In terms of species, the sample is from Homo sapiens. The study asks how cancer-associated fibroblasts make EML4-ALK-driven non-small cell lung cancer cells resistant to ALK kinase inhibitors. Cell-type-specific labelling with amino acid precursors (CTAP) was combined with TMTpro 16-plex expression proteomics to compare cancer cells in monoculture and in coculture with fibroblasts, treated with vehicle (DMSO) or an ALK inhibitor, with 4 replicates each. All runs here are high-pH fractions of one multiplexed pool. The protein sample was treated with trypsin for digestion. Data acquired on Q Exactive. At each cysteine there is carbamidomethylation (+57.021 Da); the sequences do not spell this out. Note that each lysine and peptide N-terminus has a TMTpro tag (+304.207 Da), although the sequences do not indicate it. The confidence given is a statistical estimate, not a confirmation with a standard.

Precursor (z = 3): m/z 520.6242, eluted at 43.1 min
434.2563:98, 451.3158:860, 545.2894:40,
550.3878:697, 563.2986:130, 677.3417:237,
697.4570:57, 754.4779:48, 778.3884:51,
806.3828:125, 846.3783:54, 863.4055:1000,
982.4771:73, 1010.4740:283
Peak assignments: 451.3158 is y(1) +K; 550.3878 is y(2) +V; 697.4570 is y(3) +F; 754.4779 is y(4) +G; 434.2563 is b(1) +E; 563.2986 is b(2) +E; 677.3417 is b(3) +N; 806.3828 is b(4) +E; 863.4055 is b(5) +G; 1010.4740 is b(6) +F; 545.2894 is b(2)-18; 846.3783 is b(5)-17; 778.3884 is a(4); 982.4771 is a(6)
Matches:
* EENEGFVK 99%
Modified residues: only the fixed ones; Molecular formula: C57[13C]14H112N12[15N]4O22; Monoisotopic mass: 1558.8488 Da; Precursor mass error: +1.3 ppm; Bond coverage: 7 of 7; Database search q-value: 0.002; Protein's organism: Homo sapiens; Order not fixed by the main ion series: none